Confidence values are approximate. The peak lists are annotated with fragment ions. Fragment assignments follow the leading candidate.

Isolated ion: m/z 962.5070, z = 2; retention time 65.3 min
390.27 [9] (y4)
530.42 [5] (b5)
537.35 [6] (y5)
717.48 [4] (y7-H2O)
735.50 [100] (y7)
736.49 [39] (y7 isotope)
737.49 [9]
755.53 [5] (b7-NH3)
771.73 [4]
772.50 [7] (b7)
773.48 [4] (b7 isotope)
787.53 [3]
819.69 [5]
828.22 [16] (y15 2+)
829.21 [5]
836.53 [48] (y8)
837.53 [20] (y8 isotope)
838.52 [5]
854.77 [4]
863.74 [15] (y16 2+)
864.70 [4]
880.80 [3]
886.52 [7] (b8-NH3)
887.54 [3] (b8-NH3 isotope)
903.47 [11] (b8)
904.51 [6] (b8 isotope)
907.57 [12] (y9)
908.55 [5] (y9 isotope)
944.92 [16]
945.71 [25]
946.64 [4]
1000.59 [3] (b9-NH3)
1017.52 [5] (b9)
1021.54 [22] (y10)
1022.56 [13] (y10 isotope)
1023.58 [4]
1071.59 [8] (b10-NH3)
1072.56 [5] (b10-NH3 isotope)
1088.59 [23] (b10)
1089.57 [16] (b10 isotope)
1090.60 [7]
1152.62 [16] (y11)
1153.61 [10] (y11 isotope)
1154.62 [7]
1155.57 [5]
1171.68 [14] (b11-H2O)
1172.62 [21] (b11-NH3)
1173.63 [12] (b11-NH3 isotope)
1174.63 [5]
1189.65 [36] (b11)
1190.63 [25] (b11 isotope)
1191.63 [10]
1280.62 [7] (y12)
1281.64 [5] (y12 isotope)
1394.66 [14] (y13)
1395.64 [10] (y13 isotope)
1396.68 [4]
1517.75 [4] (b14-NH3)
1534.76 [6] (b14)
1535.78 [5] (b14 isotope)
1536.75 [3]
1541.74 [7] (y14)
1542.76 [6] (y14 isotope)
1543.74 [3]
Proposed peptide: VVALFNQMNATPTFGSVK (firm, 99%)
Molecular formula: C87H138N22O25S; Monoisotopic mass: 1922.9924 Da; Precursor mass error: +3.7 ppm; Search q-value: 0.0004

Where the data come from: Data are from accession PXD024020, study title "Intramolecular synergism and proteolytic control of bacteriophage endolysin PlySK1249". Organisms in this study: Streptococcus agalactiae FSL S3-026 and Streptococcus dysgalactiae subsp. equisimilis SK1249. Protease: trypsin. Expect fragment mass errors of up to 0.5 m/z.